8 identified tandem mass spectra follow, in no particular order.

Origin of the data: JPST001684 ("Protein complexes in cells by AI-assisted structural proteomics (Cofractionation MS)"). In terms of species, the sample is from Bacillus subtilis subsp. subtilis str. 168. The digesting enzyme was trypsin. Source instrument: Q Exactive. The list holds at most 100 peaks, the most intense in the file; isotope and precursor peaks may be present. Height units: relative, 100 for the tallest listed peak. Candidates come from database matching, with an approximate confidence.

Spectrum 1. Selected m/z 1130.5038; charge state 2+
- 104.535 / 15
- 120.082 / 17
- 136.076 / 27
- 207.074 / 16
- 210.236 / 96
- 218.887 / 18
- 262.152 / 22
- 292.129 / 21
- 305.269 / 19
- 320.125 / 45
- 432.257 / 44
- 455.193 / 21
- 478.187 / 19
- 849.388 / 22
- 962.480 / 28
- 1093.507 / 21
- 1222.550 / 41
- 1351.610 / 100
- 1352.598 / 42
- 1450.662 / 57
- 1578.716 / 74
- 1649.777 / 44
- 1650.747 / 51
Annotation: 262.152 y2, 432.257 y4, 849.388 y7, 962.480 y8, 1093.507 y9, 1222.550 y10, 1351.610 y11, 1450.662 y12, 1578.716 y13, 1649.777 y14, 320.125 b3, 292.129 a3, 120.082 Imm-F, 136.076 Imm-Y
Likeliest peptide: FGDYQAQVEEMLC[+71.0371]NEGISR (fairly confident)
From protein: Dynamin-like protein A (dynA, P54159)
Position in protein: 211-229
Taxon: Bacillus subtilis

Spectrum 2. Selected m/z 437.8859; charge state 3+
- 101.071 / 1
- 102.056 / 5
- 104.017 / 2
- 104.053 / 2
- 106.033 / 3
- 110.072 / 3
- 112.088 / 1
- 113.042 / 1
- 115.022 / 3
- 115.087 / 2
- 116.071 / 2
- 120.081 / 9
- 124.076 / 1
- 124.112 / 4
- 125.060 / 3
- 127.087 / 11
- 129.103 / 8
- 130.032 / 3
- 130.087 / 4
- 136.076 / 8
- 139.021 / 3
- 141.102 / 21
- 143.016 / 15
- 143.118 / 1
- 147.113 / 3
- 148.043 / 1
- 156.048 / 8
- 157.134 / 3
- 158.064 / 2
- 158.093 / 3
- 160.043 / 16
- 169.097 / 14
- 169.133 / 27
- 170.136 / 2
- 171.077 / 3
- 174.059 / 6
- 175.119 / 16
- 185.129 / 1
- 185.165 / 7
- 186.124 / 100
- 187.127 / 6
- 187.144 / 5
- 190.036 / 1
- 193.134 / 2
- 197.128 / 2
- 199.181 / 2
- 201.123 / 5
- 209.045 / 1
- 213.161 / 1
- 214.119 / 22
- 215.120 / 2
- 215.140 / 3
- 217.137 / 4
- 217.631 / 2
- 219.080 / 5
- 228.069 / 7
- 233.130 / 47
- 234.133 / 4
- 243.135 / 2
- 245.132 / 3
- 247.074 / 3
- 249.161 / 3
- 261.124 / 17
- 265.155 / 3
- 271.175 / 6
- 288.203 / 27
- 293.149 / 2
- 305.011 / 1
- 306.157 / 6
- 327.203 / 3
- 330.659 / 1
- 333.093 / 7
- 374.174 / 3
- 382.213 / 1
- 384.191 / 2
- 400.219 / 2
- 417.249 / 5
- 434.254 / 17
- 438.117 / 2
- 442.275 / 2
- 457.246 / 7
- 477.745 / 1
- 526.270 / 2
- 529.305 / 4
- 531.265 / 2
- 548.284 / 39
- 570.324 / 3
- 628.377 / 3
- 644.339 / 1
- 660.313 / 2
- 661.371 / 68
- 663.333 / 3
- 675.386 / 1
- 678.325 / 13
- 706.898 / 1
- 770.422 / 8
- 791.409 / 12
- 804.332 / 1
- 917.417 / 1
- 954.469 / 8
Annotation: 147.113 y1, 434.254 y3, 217.631 y3 2+, 678.325 y5, 791.409 y6, 954.469 y7, 526.270 y8 2+, 261.124 b2, 129.103 y1-H2O, 130.087 y1-NH3, 660.313 y5-H2O, 330.659 y5-H2O 2+, 197.128 b2-CH4SO, 457.246 b4-CH4SO, 233.130 a2, 102.056 Imm-E, 104.053 Imm-M, 112.088 Imm-R-NH3, 136.076 Imm-Y, 234.133 a2 M+1
Likeliest peptide: M[Oxidation]LPYIEDMRK (confident)
Modifications: oxidation on M1
Explained intensity: 22%
From protein: 2-C-methyl-D-erythritol 2,4-cyclodiphosphate synthase (ispF, Q06756)
Position in protein: 106-115
Taxon: Bacillus subtilis

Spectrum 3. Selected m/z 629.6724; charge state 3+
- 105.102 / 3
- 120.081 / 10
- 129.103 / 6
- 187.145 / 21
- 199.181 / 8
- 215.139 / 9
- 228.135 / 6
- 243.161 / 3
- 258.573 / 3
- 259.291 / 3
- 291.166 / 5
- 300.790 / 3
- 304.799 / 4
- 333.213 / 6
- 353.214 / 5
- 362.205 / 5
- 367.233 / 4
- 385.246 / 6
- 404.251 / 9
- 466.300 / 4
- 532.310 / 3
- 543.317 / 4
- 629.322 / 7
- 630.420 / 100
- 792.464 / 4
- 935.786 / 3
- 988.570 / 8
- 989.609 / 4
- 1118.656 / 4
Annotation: 291.166 y3, 362.205 y4, 532.310 y6, 792.464 y8, 988.570 y10, 543.317 y11 2+, 215.139 b2, 129.103 y1-H2O, 187.145 a2, 228.135 int. LN, 120.081 Imm-F
Likeliest peptide: TLLNMDNPPVFLAVASGK (fairly confident)
Modifications: none
Explained intensity: 32%
From protein: Iron-sulfur cluster carrier protein (salA, P50863)
Position in protein: 98-115
Taxon: Bacillus subtilis

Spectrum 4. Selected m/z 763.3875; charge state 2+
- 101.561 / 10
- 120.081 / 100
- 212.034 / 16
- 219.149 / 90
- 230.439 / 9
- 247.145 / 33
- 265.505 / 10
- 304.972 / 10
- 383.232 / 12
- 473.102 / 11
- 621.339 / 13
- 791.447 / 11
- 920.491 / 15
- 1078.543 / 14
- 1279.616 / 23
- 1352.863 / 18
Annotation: 621.339 y5, 791.447 y7, 920.491 y8, 1078.543 y10, 1279.616 y12, 247.145 b2, 219.149 a2, 120.081 Imm-F
Likeliest peptide: FVNSGTEAVMTTIR (fairly confident)
Modifications: none
Explained intensity: 76%
From protein: Glutamate-1-semialdehyde 2,1-aminomutase 2 (gsaB, P71084)
Position in protein: 113-126
Taxon: Bacillus subtilis

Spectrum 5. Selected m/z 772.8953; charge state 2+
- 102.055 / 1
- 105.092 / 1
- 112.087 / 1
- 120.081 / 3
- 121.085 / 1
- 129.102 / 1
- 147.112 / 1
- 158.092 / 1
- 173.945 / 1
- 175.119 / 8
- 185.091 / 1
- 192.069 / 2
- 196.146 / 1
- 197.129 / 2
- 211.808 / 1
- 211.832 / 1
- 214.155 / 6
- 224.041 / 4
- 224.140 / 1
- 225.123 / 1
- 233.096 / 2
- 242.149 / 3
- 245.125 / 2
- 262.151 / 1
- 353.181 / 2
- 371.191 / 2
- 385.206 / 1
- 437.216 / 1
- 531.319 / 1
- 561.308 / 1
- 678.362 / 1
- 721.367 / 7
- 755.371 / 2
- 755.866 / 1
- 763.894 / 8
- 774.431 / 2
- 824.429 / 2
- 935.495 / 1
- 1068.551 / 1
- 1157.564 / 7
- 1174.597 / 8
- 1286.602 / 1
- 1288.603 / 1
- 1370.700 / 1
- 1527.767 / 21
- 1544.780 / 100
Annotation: 175.119 y1, 262.151 y2, 721.367 y6, 1174.597 y10, 242.149 b2, 371.191 b3, 824.429 b7, 1068.551 b9, 158.092 y1-NH3, 245.125 y2-NH3, 1157.564 y10-NH3, 1286.602 y11-NH3, 224.140 b2-H2O, 225.123 b2-NH3, 353.181 b3-H2O, 678.362 b6-NH3, 214.155 a2, 763.894 precursor-H2O 2+, 1544.780 precursor, 102.055 Imm-E, 112.087 Imm-R-NH3, 120.081 Imm-F
Likeliest peptide: QIEPAREPFNTSR (fairly confident)
Modifications: none
Explained intensity: 77%
From protein: Histidinol-phosphate aminotransferase (hisC, P17731)
Position in protein: 244-256
Taxon: Bacillus subtilis

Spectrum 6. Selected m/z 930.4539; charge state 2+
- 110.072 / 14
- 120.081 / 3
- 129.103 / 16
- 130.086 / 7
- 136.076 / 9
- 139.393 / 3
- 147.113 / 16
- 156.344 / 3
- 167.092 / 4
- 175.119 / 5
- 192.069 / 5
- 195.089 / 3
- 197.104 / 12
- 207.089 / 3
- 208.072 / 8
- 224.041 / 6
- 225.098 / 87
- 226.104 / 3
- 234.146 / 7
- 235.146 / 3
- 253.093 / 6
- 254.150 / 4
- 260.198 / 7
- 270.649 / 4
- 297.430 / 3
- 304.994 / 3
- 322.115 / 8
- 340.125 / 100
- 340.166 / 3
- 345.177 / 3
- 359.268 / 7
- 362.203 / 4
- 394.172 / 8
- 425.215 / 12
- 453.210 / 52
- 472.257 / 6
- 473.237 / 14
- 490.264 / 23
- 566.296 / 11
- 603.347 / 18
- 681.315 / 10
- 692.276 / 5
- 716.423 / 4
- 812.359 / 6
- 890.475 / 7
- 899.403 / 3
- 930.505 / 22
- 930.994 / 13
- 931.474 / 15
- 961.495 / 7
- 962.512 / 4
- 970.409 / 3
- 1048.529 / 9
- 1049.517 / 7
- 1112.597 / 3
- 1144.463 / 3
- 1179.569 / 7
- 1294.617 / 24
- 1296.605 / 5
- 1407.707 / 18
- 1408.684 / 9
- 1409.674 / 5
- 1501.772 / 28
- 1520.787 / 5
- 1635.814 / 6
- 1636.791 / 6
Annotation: 147.113 y1, 234.146 y2, 362.203 y3, 490.264 y4, 603.347 y5, 716.423 y6, 890.475 y7, 961.495 y8, 1048.529 y9, 1179.569 y10, 1294.617 y11, 1407.707 y12, 1520.787 y13, 1635.814 y14, 225.098 b2, 340.125 b3, 453.210 b4, 566.296 b5, 681.315 b6, 812.359 b7, 899.403 b8, 1144.463 b10, 129.103 y1-H2O, 130.086 y1-NH3, 345.177 y3-NH3, 472.257 y4-H2O, 473.237 y4-NH3, 207.089 b2-H2O, 322.115 b3-H2O, 197.104 a2, 425.215 a4, 253.093 int. HD, 110.072 Imm-H, 226.104 b2 M+1
Likeliest peptide: SHDIIDMSAC[+71.0371]LIQQSK (fairly confident)
From protein: 23S rRNA (uracil-C(5))-methyltransferase RlmCD (rlmCD, O31503)
Position in protein: 157-172
Taxon: Bacillus subtilis

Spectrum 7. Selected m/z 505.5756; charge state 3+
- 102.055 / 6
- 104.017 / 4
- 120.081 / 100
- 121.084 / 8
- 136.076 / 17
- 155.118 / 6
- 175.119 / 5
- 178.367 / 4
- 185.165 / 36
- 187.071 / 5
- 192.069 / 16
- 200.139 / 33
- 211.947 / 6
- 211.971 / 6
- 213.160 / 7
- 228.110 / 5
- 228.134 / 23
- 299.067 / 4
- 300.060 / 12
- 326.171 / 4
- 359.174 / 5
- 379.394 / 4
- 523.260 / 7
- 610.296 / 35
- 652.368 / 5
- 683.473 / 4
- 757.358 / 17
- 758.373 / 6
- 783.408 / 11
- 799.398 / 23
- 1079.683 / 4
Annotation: 175.119 y1, 523.260 y4, 610.296 y5, 757.358 y6, 102.055 Imm-E, 120.081 Imm-F, 121.084 Imm-F M+1
Likeliest peptide: LSGEEEIFSSNFR (fairly confident)
Modifications: none
Explained intensity: 41%
From protein: Type II restriction enzyme BsuMI component YdiS (ydiS, O34885)
Position in protein: 90-102
Taxon: Bacillus subtilis

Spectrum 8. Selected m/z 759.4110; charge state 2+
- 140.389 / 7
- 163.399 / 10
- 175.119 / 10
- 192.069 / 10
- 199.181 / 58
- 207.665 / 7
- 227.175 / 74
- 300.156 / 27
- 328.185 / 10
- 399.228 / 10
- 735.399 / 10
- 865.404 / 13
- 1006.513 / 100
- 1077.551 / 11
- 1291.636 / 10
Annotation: 175.119 y1, 1006.513 y9, 1077.551 y10, 1291.636 y12, 227.175 b2, 199.181 a2, 328.185 int. LVD
Likeliest peptide: ILVDAPC[+71.0371]SGFGVIR (fairly confident)
From protein: Probable ribosomal RNA small subunit methyltransferase B (rsmB, P94464)
Position in protein: 326-339
Taxon: Bacillus subtilis